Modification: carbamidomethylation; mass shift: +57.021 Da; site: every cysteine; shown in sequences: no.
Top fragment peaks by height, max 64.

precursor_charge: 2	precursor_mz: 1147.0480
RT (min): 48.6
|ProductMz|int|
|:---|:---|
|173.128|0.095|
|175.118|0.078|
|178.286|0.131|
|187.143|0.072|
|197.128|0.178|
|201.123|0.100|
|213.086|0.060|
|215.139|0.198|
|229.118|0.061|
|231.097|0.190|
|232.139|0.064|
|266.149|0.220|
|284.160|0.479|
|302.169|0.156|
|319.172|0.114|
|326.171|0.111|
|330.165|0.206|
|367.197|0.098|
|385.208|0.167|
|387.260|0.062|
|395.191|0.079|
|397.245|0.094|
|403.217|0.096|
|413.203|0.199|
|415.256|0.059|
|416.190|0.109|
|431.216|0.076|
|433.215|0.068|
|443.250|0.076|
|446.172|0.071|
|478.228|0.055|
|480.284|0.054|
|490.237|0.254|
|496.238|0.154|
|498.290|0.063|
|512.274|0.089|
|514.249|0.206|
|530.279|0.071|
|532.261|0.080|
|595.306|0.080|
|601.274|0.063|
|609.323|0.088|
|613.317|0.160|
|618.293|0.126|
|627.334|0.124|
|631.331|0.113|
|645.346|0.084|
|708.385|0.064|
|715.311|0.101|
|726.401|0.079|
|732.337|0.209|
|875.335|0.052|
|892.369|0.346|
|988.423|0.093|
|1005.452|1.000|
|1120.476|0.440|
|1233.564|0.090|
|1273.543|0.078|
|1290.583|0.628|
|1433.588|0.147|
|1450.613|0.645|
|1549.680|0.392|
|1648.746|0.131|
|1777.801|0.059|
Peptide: ITSLTEVVCGLDLCNQGNSGR [0.99]
Modified residues: only the fixed ones; Monoisotopic mass: 2292.0838 Da; Mass error: -1.0 ppm; Share of listed intensity explained: 78%; Cleavages seen: 19 of 20; From protein: Urokinase plasminogen activator surface receptor (PLAUR, Q03405); Protein positions: 85-105; Protein's organism: Homo sapiens; Residues whose order the peaks leave open: I1-T2
Fragment matches:
173.128 → internal SL-CO
175.118 → y1
187.143 → a2
197.128 → b2-H2O
201.123 → internal SL
213.086 → internal TE-H2O
215.139 → b2
229.118 → internal EV
231.097 → internal TE
232.139 → y2
284.160 → b3-H2O
302.169 → b3
319.172 → y3
330.165 → internal TEV
387.260 → a4
397.245 → b4-H2O
403.217 → internal TSLT
415.256 → b4
416.190 → y4-NH3
431.216 → internal SLTE
433.215 → y4
443.250 → internal LTEV
446.172 → internal CGLD
490.237 → y5
498.290 → b5-H2O
601.274 → y6-NH3
618.293 → y6
627.334 → b6-H2O
645.346 → b6
715.311 → y7-NH3
726.401 → b7-H2O
732.337 → y7
875.335 → y8-NH3
892.369 → y8
988.423 → y9-NH3
1005.452 → y9
1120.476 → y10
1233.564 → y11
1273.543 → y12-NH3
1290.583 → y12
1433.588 → y13-NH3
1450.613 → y13
1549.680 → y14
1648.746 → y15
1777.801 → y16

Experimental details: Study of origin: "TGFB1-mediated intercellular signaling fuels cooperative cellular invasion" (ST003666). Organism: Homo sapiens. The sample: material: conditioned medium; strain: leader subpopulation. Protein cleavage by trypsin. The spectra come from Thermo Orbitrap Fusion Lumos Tribrid, and fragmentation was by HCD.